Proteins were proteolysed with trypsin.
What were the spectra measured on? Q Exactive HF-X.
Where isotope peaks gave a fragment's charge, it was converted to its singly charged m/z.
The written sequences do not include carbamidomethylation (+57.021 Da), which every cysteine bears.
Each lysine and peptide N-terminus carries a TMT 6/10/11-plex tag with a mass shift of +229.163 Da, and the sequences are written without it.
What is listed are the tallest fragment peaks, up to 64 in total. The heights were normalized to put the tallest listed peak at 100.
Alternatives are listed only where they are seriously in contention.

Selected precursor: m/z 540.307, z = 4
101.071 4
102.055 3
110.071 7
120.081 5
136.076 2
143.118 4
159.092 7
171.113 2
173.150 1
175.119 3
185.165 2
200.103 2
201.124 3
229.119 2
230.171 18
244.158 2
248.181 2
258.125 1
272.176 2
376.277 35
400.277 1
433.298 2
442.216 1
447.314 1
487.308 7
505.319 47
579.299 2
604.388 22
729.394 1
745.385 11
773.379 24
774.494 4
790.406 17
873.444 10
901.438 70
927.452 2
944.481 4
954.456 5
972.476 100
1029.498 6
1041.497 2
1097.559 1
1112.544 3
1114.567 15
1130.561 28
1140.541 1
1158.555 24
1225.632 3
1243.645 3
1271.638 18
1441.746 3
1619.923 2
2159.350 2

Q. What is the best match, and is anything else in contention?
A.
1. YGEGHQAWIIGIVEK: 99%

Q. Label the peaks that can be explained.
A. 101.07 is imm(Q), 102.06 is imm(E), 110.07 is imm(H), 136.08 is imm(Y), 143.12 is internal IG-CO, 159.09 is imm(W), 171.11 is internal IG, 200.10 is internal QA, 201.12 is internal VE-CO, 229.12 is internal VE, 230.17 is intact tag, 244.16 is y2-H2O²⁺, 258.13 is internal AW, 376.28 is y1, 442.22 is b6-H2O²⁺, 487.31 is y2-H2O, 505.32 is y2, 579.30 is b3, 604.39 is y3, 745.39 is a5, 773.38 is b5, 774.49 is y5, 873.44 is a6, 901.44 is b6, 944.48 is a7, 972.48 is b7, 1130.56 is a8, 1140.54 is b8-H2O, 1158.56 is b8, 1243.65 is a9, 1271.64 is b9, 1441.75 is b11

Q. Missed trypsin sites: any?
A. No missed cleavages.

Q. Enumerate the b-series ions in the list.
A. b3, b5, b6, b7, b8, b9 and b11.

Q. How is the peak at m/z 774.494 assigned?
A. The ion y5 gives the peak at m/z 774.494; it corresponds to the last 5 residues (GIVEK), charge 1+.

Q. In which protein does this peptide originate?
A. Selenide, water dikinase 1 (SEPHS1, P49903), residues 345 to 359.